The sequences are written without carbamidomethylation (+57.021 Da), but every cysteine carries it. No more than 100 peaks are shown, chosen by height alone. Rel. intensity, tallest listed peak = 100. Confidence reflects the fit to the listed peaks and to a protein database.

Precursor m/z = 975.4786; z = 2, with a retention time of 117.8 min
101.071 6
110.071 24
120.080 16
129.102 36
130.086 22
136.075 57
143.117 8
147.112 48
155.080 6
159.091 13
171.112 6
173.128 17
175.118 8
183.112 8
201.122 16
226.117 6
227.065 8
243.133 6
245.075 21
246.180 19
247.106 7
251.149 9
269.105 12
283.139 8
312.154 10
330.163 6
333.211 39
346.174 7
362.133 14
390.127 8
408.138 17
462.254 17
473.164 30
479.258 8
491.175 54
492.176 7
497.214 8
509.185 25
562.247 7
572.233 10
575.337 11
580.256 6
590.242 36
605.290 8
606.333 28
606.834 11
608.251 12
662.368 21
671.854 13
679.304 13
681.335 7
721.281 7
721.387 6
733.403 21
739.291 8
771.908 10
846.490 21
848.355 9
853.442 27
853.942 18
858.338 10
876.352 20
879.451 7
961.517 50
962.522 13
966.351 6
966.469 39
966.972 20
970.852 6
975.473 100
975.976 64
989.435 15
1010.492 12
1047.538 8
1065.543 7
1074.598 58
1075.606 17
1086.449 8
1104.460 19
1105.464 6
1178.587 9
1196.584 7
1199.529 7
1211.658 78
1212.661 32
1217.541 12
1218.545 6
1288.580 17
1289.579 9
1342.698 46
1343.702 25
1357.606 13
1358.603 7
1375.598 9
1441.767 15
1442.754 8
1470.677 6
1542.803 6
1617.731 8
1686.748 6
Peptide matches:
* EDYTVMHLDLASLESVK | 0.99
Theoretical neutral mass: 1948.9452 Da; Precursor error: -1.3 ppm; Cleavages seen: 15 of 16; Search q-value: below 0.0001; Residues the ladder does not order: E1-D2
Explained peaks:
immonium H	110.071
y1-H2O	129.102
y1-NH3	130.086
immonium Y	136.075
y1	147.112
int TV-CO	173.128
int TV-H2O	183.112
int TV	201.122
b2-H2O	227.065
int LE	243.133
b2	245.075
y2	246.180
int HL	251.149
int MH	269.105
int SLE-H2O	312.154
int SLE	330.163
y3	333.211
b3-H2O	390.127
b3	408.138
y4	462.254
int HLDL	479.258
b4-H2O	491.175
b4-H2O 13C	492.176
int MHLD	497.214
b4	509.185
y5	575.337
a5	580.256
b5-H2O	590.242
y11(2+)	606.333
y11(2+) 13C	606.834
b5	608.251
y6	662.368
y12(2+)	671.854
b12-H2O(2+)	679.304
b6-H2O	721.281
y13(2+)	721.387
y7	733.403
b6	739.291
y14(2+)	771.908
y8	846.490
a7	848.355
y15(2+)	853.442
y15(2+) 13C	853.942
b7-H2O	858.338
b7	876.352
y9	961.517
y9 13C	962.522
prec-H2O(2+)	966.469
prec-H2O(2+) 13C	966.972
prec(2+)	975.473
prec(2+) 13C	975.976
b8	989.435
y10	1074.598
y10 13C	1075.606
b9-H2O	1086.449
b9	1104.460
b9 13C	1105.464
b10-H2O	1199.529
y11	1211.658
y11 13C	1212.661
b10	1217.541
b10 13C	1218.545
b11	1288.580
b11 13C	1289.579
y12	1342.698
y12 13C	1343.702
b12-H2O	1357.606
b12-H2O 13C	1358.603
y13	1441.767
b13-H2O	1470.677
y14	1542.803
b14	1617.731
b15-H2O	1686.748

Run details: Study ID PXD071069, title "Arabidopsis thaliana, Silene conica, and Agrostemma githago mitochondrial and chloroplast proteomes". Sample details: organism: Arabidopsis thaliana; strain: Col-0; material: purified chloroplasts from rosette leaves; time: about 9 weeks after sowing; medium: potting mix, short day (10 h light); extract: PreOmics iST lysis, S-trap tryptic digest. Peptides were generated by digestion with trypsin. Instrument: Q Exactive HF (fragmentation by HCD).